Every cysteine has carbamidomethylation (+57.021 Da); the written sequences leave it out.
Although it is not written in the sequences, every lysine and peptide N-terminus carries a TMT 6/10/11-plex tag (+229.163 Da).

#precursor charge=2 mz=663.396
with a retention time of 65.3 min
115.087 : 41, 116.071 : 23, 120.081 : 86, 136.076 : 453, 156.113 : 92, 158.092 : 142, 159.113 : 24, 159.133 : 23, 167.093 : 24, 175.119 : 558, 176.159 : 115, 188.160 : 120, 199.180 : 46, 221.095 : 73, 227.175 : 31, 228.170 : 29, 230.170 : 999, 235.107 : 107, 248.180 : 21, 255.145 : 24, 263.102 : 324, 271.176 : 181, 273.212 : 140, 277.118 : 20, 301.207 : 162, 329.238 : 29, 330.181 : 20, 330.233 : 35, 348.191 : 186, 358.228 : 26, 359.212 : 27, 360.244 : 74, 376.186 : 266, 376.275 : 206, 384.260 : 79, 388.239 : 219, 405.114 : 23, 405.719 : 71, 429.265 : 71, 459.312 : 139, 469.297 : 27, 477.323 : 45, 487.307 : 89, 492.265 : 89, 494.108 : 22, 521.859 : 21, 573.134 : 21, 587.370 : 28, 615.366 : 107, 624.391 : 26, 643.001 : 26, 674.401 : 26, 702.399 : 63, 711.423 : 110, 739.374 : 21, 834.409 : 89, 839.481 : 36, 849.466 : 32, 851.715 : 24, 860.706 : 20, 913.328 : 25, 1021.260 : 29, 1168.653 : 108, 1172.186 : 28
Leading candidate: ASVQSFTK
Est. probability: 0.99
Elemental formula: C54[13C]8H102N12[15N]2O17 | Calculated mass: 1324.7756 Da | Bond coverage: 7 of 7 | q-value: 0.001 | From protein: ATP synthase subunit alpha (atp-1, A0A2C5WZ51) | Location: 540-547 | Neutral mass: 1324.777 Da
Matched peaks: whole tag = 230.170 | b2 = 388.239 | y1 = 376.275 | b1 = 301.207 | a1 = 273.212 | a3 = 459.312 | y4 = 711.423 | b4 = 615.366 | b3 = 487.307 | immonium F = 120.081 | a2 = 360.244 | b5 = 702.399 | y2 = 477.323 | y5 = 839.481 | b6 = 849.466 | a4 = 587.370 | b3-H2O = 469.297 | y3 = 624.391 | a5 = 674.401

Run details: Digestion: trypsin. Fragmentation was carried out by HCD, with Q Exactive as the instrument.